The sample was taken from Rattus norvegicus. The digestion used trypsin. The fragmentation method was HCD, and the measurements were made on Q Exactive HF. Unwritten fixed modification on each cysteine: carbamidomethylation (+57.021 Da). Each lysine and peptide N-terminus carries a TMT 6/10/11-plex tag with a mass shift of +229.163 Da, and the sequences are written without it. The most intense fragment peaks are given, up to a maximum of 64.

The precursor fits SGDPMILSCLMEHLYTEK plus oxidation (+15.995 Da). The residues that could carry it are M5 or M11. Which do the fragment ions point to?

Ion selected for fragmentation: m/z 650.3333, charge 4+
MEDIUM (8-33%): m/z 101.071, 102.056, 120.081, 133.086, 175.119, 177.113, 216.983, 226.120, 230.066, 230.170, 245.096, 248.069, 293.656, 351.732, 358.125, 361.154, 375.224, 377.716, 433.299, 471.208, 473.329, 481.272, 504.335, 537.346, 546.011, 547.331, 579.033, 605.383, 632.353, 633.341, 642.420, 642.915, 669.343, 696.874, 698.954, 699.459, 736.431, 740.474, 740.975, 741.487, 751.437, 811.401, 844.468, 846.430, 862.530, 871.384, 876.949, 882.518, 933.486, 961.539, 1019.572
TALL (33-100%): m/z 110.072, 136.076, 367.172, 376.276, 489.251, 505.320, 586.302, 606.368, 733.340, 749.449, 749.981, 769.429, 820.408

Result: site M5, SGDPM[+15.9949]ILSCLMEHLYTEK. Localization to M5 is in line with b5 at 733.340, y11++ at 820.408 and b6 at 846.430; localization to M11 is not.

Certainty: very high
Peak annotations: E immonium 102.056, H immonium 110.072, Y immonium 136.076, intact tag 230.170, internal PM[+15.9949] 245.096, internal SC 248.069, internal LSC 361.154, y1 376.276, b3 489.251, y2 505.320, b4 586.302, y3 606.368, b5-CH4SO 669.343, y9++ 696.874, b5 733.340, y4 769.429, y11-H2O++ 811.401, y11++ 820.408, b6 846.430, y12++ 876.949, y5 882.518, y13++ 933.486, y6 1019.572